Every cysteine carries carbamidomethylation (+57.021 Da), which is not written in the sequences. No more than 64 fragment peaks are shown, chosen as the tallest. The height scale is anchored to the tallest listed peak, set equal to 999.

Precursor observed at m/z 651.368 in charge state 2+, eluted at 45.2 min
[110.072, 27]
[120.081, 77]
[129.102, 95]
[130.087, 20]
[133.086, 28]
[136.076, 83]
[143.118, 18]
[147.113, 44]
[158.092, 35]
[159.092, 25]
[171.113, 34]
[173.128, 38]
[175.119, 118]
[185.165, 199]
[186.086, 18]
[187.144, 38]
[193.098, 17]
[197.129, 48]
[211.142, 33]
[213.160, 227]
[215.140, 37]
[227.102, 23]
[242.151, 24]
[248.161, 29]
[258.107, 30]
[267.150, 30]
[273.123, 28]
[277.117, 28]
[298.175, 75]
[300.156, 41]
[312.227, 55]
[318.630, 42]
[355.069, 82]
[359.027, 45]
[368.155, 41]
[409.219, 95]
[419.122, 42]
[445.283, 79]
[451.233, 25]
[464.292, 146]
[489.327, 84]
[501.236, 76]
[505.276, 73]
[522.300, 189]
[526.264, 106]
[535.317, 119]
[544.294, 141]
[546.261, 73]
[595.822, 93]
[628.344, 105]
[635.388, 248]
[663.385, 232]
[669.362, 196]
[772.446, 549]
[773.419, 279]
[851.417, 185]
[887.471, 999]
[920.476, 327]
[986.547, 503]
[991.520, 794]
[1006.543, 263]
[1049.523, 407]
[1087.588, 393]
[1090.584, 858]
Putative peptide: LTTVDHLLFSR
Match confidence: very likely, 90%
Modified residues: none | Chemical formula: C59H96N16O17 | Intensity explained: 38% | Organism: Chlamydomonas reinhardtii | Measured neutral mass: 1300.721 Da | Stretches of unproven order: L1-T2, F9-S10
Ions assigned: y1 175.119, y3 409.219, y4 522.300, y5 635.388, y6 772.446, y7 887.471, y8 986.547, y9 1087.588, y9++ 544.294, b2 215.140, y1-NH3 158.092, y4-NH3 505.276, b2-H2O 197.129, b3-H2O 298.175, a2 187.144, immonium H 110.072, immonium F 120.081
Likely co-fragmented peptide: VLVAEQGAAGLFK, 2+, precursor 651.87. Ions: y1 147.113, b2 213.160, b3 312.227, y7 663.385, y9 920.476, y10 991.520, y11 1090.584

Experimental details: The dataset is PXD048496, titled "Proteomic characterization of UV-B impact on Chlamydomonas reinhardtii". The sample was obtained from Chlamydomonas reinhardtii. The sample: material: cells, membrane-enriched pellet; treatment: control (UV-B blocked); time: 16 h; medium: High Salt Medium. The proteins underwent trypsin digestion. The measurements were made on Q Exactive HF.